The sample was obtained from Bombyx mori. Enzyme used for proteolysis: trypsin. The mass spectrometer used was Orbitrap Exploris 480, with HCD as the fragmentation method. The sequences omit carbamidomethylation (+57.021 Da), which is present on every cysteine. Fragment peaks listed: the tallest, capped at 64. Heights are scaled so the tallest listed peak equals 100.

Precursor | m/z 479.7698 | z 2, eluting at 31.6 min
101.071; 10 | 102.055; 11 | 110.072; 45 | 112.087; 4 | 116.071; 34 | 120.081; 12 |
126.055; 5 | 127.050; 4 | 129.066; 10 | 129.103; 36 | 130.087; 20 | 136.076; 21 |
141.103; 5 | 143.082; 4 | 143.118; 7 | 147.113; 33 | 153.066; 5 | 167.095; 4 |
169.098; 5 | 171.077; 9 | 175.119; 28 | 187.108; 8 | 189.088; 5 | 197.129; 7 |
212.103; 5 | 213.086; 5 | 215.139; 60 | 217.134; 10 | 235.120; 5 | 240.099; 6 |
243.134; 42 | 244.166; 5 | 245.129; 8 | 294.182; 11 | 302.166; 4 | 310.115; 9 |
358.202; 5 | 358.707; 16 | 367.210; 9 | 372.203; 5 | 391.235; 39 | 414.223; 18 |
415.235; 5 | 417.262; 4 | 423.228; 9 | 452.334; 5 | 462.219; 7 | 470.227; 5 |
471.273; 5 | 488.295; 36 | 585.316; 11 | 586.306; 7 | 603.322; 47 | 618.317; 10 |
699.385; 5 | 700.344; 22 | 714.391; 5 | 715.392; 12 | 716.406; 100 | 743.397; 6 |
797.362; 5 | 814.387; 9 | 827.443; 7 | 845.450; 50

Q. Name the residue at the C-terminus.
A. R, that is, arginine.

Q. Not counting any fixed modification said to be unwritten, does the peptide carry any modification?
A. No, none to report.

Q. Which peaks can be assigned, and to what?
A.
175.119 → y(1)
417.262 → y(3)
488.295 → y(4)
603.322 → y(5)
302.166 → y(5) 2+
716.406 → y(6)
358.707 → y(6) 2+
845.450 → y(7)
423.228 → y(7) 2+
243.134 → b(2)
471.273 → y(4)-NH3
585.316 → y(5)-H2O
699.385 → y(6)-NH3
827.443 → y(7)-H2O
414.223 → y(7)-H2O 2+
215.139 → a(2)
102.055 → imm E
112.087 → imm R-NH3

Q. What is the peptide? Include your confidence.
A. IELDANKR
ID confidence: very high

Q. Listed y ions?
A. y1, y3, y4, y5, y6 and y7.

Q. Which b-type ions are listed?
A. b2.

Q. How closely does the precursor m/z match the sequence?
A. The calculated value is m/z 479.7694, and the resulting error is +0.7 ppm.

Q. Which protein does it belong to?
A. alpha-glucosidase (A0A8R2AJN7), residues 90 to 97; number of other genes with the same peptide: 1.